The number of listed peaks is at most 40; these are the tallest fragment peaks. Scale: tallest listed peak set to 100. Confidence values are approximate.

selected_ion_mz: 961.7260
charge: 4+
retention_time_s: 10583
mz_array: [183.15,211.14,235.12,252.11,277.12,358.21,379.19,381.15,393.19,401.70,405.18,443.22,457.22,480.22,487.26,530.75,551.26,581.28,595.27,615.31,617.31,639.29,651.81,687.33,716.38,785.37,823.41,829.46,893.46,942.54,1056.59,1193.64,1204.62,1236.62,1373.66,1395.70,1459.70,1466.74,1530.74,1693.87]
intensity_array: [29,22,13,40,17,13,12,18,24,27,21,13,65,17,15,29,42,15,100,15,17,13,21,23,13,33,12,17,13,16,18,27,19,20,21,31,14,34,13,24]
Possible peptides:
- HNEVAPHQFEIAPIFEQVNLASDHNLLVM[Oxidation]EVMR - tentative, 60%
- HNEVAPHQFEIAPIFEQVNLASDHNLLVMEVM[Oxidation]R - speculative, 25%
Positional isomers that this scan does not fully resolve.
Protein: Glutamine synthetase (glnA, Q8KCK4) | Residues: 271-303 | Species: Chlorobaculum tepidum | Observed mass: 3842.875 Da
Ions assigned, taking the likeliest candidate: b10²⁺ at 595.27, b8²⁺ at 457.22, b5 at 551.26, b2 at 252.11, y13-CH4SO at 1466.74, b7 at 785.37, y12-CH4SO at 1395.70, PI-CO internal at 183.15, b9²⁺ at 530.75, y10-CH4SO at 1193.64, b7²⁺ at 393.19, y15-CH4SO at 1693.87, b12²⁺ at 687.33, PI internal at 211.14, b12 at 1373.66, QFE internal at 405.18, b11²⁺ at 651.81, b22²⁺ at 1236.62, y9-CH4SO at 1056.59, b3 at 381.15, b4 at 480.22, y7-CH4SO at 829.46, y5-CH4SO at 617.31, FE internal at 277.12, y8-CH4SO at 942.54, PIFEQ internal at 615.31, PIFE internal at 487.26, y12 at 1459.70, PHQFE internal at 639.29, y6-CH4SO at 716.38, y13 at 1530.74, PIF internal at 358.21, y7 at 893.46, PH internal at 235.12

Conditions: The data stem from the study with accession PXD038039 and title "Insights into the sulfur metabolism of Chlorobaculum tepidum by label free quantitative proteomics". Species of origin: Chlorobaculum tepidum TLS. Sample details: material: whole cell lysate; time: 20 hours post incubation. The digestion used trypsin. Fragmentation mode: HCD.